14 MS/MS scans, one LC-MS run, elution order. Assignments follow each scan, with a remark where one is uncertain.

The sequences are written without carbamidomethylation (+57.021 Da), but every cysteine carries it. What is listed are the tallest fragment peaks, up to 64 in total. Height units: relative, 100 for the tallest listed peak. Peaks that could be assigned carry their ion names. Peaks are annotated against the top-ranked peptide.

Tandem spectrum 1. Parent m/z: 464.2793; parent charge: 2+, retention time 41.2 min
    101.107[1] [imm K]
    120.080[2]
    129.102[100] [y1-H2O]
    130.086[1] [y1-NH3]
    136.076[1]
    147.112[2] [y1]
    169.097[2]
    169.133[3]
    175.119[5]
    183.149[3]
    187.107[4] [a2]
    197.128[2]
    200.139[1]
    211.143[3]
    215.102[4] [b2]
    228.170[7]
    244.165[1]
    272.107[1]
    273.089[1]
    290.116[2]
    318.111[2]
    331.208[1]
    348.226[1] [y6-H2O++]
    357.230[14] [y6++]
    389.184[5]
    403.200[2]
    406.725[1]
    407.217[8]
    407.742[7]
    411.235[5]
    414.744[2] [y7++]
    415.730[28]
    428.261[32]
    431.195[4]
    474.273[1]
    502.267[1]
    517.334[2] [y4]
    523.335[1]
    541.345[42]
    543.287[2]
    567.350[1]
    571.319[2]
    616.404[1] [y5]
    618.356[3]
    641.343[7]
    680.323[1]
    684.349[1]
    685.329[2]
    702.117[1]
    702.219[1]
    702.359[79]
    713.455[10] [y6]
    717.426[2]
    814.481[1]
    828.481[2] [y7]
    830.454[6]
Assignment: VDPVKLEK - 85%
Chemical formula: C42H74N10O13
Termini: one end was not made by the enzyme

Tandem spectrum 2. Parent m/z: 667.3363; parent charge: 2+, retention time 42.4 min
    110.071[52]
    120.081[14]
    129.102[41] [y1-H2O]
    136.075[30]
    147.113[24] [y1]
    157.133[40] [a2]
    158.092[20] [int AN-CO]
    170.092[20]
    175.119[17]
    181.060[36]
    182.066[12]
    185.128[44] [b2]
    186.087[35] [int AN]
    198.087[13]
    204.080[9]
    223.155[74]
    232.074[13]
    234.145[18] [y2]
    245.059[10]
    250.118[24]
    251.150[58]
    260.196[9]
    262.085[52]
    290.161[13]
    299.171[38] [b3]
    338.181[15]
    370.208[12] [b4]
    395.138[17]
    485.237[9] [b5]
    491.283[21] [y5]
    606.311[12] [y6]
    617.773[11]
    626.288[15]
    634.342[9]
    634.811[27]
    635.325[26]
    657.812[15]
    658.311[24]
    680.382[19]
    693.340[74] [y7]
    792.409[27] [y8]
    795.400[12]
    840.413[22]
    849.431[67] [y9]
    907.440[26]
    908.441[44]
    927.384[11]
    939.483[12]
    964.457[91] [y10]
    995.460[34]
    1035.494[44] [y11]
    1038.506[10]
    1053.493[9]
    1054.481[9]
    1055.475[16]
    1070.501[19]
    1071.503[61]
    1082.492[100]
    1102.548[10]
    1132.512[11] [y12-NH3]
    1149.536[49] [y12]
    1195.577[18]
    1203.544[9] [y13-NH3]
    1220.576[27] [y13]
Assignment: IANAN(+0.98)GVSDGSISK - 99%
Chemical formula: C54H92N16O23

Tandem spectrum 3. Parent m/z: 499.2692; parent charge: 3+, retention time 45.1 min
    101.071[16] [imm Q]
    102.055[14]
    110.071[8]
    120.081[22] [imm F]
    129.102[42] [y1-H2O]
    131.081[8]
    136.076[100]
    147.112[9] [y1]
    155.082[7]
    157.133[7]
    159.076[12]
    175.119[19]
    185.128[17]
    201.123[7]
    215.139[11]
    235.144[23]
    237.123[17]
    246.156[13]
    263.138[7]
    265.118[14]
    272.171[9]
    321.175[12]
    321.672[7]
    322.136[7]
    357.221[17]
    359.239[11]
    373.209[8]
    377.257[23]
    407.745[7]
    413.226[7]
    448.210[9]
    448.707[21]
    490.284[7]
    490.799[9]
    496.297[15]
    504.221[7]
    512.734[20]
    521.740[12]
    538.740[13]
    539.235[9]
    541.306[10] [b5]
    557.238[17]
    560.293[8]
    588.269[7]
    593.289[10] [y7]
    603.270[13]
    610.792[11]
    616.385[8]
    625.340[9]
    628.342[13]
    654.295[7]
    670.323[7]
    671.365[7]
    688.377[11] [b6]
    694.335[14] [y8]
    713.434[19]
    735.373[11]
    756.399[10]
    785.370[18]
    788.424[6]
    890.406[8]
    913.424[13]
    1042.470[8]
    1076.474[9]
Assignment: KGQNLFITGSSGTGK at M+1 - 90%
Chemical formula: C64H107N19O22

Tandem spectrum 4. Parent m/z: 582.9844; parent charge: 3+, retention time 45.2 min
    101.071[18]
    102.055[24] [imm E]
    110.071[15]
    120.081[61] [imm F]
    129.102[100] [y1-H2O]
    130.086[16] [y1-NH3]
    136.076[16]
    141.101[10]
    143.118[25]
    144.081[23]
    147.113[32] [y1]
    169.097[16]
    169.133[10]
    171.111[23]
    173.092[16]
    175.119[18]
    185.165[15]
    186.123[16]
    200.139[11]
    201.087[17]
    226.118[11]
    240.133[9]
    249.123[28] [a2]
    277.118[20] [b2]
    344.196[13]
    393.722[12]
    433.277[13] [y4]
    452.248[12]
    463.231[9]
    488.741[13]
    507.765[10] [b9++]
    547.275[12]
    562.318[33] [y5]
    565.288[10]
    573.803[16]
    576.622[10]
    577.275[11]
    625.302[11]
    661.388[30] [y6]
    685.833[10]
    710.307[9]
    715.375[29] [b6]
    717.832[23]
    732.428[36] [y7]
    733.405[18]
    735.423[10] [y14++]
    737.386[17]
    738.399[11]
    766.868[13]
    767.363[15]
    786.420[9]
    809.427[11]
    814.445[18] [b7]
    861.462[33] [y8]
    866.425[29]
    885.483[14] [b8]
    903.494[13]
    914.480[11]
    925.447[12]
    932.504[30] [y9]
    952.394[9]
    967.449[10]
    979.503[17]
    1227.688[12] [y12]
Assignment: FENKPVVAEAVESAKK at M+1 - 99%
Chemical formula: C78H128N20O25
Protein's organism: Bacteroides intestinalis

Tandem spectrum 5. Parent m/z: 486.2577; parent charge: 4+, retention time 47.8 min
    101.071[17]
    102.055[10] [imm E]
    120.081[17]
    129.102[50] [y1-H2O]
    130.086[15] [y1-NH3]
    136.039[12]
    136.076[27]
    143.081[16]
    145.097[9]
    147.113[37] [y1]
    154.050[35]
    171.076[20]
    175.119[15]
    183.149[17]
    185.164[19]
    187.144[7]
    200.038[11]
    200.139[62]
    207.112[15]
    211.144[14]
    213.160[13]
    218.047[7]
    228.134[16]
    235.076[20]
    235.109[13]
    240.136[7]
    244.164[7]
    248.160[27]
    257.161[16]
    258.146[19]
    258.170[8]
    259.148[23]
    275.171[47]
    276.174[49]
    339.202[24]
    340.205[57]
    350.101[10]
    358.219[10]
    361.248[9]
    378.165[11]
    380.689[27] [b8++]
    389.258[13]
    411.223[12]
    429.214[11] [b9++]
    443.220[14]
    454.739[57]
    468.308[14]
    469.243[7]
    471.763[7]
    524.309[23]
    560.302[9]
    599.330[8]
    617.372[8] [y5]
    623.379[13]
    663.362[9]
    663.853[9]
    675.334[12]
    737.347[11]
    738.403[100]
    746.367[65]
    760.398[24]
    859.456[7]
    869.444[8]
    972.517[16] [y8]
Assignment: KGPN(+0.98)HGPAPIPEEGKWVK - 50% or LPFKEYTVM(+15.99)SNNLIQK at M+1 - 5%
More than one sequence is compatible with the scan.

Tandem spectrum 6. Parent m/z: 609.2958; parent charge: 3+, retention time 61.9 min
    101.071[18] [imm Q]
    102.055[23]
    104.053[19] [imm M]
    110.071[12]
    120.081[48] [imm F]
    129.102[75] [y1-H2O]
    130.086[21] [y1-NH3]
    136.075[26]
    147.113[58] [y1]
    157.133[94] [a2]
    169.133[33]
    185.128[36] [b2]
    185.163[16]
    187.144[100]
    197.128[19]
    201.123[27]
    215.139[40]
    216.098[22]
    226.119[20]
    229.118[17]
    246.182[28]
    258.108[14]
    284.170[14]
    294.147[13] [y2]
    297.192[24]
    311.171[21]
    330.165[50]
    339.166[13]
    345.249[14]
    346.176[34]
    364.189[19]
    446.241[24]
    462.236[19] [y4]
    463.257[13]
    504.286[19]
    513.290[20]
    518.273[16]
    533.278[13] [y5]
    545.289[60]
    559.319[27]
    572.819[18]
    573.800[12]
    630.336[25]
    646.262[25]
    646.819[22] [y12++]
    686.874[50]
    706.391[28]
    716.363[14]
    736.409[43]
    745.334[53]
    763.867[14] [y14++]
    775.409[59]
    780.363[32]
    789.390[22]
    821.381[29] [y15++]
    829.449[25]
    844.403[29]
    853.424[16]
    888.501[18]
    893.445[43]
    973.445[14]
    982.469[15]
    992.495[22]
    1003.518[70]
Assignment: ALDSFSGKDQMIAPAM(+15.99)K - 40% or KGESEDVVEM(+15.99)FGNQLK - 30%

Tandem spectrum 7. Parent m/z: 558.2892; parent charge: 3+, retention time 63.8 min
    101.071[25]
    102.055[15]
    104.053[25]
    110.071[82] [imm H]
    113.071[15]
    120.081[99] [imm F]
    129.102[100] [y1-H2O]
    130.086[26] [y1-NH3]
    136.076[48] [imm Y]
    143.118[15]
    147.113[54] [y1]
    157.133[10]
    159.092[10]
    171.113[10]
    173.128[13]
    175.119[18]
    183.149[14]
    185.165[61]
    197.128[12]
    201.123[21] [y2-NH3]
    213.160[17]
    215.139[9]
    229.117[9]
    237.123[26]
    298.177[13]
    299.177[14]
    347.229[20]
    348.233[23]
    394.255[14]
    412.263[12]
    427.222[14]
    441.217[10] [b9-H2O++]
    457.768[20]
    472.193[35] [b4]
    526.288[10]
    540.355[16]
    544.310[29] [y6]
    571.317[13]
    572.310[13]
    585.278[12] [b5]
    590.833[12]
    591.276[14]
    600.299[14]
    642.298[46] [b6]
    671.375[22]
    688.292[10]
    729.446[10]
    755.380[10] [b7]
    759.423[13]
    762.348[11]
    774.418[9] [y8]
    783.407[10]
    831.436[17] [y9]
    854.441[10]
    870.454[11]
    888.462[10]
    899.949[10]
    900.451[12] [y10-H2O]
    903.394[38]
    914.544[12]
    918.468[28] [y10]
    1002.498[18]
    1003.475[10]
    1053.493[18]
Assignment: HGYNIGLSGFT(-18.01)PAGTAK - 75% or HGYNIGLS(-18.01)GFTPAGTAK - 5%
Too few site-determining ions to place the modification firmly.

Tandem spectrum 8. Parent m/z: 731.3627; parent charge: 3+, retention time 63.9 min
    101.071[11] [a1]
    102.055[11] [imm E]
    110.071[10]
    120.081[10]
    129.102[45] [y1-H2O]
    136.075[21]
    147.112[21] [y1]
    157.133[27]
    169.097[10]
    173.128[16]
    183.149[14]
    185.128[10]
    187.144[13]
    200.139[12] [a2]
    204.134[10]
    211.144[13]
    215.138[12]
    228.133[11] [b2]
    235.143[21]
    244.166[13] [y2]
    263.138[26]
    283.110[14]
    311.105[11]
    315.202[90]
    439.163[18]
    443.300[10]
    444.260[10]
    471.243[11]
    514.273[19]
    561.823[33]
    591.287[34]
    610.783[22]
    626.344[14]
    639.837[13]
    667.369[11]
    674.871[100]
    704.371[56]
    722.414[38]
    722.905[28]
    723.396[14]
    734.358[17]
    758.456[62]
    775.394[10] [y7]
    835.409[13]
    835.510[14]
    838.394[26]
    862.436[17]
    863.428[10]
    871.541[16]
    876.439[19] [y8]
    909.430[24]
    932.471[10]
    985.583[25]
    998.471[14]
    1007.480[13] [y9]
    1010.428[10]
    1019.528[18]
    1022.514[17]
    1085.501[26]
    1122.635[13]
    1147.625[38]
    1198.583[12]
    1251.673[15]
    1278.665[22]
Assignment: QVLNSGDQVEIMTSNTQTPK at M+2 - 85%
Chemical formula: C90H152N26O35S

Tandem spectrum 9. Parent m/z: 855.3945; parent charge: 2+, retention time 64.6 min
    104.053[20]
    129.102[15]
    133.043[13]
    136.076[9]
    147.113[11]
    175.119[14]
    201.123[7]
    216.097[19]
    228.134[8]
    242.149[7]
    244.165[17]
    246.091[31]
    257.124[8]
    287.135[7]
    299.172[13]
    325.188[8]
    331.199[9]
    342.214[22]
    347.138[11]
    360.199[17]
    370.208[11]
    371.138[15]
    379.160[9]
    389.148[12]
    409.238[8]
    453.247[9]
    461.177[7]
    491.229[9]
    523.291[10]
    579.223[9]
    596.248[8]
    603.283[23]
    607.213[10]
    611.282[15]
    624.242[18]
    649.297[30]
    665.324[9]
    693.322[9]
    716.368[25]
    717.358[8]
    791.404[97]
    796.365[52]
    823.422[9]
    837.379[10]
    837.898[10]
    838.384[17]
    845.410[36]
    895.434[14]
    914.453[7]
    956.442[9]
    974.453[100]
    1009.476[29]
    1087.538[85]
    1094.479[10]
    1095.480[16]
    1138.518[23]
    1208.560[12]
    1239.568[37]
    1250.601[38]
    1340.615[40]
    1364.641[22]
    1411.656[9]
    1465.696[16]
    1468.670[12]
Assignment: unassigned

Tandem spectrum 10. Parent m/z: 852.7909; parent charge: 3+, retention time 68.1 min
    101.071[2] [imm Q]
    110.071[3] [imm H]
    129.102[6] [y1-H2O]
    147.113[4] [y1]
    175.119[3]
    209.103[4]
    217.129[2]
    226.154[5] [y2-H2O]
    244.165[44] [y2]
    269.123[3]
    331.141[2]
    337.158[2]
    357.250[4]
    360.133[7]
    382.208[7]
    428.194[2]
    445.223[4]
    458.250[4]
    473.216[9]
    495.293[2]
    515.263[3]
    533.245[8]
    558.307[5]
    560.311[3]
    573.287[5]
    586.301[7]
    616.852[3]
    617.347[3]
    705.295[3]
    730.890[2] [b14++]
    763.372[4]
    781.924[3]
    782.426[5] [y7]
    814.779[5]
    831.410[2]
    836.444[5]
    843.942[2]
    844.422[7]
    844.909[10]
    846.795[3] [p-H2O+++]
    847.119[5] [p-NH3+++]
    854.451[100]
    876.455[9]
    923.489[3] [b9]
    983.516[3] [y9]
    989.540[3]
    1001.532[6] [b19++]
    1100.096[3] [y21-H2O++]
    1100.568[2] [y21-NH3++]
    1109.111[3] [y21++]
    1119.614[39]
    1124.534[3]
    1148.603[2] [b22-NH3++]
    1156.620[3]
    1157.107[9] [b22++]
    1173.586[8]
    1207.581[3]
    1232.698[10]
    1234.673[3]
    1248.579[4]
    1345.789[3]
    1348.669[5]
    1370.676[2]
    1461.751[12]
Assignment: NPQGGIVKQ(+0.98)EASIHISNLNPVDPK - 10% or NPQGGIVKQ(+0.98)EASIHLSNLNPVDPK - 10% or NPQGGIVKQEASIHISNLNPVDPK at M+1 - 10% or N(+0.98)PQGGIVKQEASIHISNLNPVDPK - 10%

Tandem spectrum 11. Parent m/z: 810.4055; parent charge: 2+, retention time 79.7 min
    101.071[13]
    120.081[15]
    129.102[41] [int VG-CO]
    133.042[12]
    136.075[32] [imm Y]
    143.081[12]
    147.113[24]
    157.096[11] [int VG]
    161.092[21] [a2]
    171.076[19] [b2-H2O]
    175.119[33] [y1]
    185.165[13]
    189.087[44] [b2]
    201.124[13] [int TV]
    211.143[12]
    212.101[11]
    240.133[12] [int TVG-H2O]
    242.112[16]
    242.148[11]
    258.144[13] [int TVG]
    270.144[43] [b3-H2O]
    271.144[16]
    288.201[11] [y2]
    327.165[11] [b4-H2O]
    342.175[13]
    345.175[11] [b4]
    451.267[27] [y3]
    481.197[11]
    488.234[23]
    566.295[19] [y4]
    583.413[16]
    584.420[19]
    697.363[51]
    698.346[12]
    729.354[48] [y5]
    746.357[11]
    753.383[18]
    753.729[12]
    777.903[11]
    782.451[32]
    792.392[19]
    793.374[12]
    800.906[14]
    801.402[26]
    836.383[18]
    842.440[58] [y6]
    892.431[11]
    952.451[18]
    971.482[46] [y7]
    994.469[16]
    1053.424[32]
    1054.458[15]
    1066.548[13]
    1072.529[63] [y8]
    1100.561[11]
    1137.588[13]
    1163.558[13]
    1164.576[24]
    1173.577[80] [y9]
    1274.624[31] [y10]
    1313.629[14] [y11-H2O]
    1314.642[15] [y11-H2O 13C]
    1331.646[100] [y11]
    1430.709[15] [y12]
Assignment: STVGTTTEIYDYLR at M+1 - 99%
Chemical formula: C71H111N17O26

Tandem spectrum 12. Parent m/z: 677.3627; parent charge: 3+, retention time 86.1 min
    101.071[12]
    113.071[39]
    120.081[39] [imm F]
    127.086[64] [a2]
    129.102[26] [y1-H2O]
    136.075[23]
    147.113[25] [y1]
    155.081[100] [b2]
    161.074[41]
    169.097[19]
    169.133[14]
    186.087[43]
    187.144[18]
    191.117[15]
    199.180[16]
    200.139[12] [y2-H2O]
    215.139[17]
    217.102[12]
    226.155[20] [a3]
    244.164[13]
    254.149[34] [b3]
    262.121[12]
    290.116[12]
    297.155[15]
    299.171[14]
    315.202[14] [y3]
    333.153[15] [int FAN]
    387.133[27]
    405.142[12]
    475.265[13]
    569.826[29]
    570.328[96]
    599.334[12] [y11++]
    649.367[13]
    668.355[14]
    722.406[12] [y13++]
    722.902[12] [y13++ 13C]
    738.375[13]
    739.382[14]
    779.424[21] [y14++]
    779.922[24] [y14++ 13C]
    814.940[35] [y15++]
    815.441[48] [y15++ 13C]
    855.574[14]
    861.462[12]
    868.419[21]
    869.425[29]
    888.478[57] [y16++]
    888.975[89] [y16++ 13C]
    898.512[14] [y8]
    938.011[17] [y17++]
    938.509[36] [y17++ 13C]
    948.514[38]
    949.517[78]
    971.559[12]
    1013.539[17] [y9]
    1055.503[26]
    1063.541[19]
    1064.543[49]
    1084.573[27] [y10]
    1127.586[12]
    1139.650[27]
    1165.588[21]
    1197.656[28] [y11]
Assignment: GPVFANFVLADEINRAPAK at M+1 - 60% or GPVFAN(+0.98)FVLADEINRAPAK - 25%
A deamidated peptide is hard to tell from a heavier isotope of the unmodified one.

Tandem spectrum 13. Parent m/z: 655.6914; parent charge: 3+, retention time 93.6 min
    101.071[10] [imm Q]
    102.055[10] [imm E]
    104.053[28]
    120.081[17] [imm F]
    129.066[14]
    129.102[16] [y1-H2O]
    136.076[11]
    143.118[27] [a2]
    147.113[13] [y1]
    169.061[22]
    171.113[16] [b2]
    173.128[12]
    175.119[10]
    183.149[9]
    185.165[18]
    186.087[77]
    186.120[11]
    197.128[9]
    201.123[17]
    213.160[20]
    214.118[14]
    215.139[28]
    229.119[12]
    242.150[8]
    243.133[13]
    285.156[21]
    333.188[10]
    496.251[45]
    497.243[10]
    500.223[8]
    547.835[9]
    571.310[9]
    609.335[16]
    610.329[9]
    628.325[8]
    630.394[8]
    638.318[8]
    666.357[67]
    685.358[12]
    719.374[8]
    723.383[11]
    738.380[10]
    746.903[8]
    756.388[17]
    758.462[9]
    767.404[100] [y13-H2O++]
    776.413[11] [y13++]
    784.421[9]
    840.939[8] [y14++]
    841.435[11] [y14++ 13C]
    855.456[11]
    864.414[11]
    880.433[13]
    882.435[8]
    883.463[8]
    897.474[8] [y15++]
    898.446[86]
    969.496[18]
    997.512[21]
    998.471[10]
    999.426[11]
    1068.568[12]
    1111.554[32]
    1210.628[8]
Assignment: AVIEALSNSFTWLQEKK at M+1 - 50%

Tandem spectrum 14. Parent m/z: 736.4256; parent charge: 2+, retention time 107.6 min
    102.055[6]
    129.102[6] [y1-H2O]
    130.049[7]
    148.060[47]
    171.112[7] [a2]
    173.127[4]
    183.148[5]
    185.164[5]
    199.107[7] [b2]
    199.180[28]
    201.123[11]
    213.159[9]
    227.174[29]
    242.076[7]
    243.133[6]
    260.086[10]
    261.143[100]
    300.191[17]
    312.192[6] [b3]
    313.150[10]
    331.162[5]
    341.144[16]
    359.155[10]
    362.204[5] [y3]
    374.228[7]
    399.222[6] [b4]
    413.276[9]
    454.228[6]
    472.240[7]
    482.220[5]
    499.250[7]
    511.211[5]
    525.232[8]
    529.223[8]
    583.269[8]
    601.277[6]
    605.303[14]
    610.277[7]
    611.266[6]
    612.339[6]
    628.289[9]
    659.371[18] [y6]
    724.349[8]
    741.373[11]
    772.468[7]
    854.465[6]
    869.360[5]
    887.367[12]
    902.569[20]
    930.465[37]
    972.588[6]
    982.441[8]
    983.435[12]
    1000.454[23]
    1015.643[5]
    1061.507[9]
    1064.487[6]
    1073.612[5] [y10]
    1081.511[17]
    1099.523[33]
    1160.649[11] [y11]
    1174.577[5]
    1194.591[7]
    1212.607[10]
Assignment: TPLSTSILPSITNK - 85%
Chemical formula: C65H114N16O22
Termini: one end was not made by the enzyme

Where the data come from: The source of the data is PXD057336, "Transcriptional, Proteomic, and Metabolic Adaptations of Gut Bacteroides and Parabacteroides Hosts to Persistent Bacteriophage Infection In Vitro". The sample was digested using trypsin. Spectra from Orbitrap Exploris 480, fragmentation method HCD.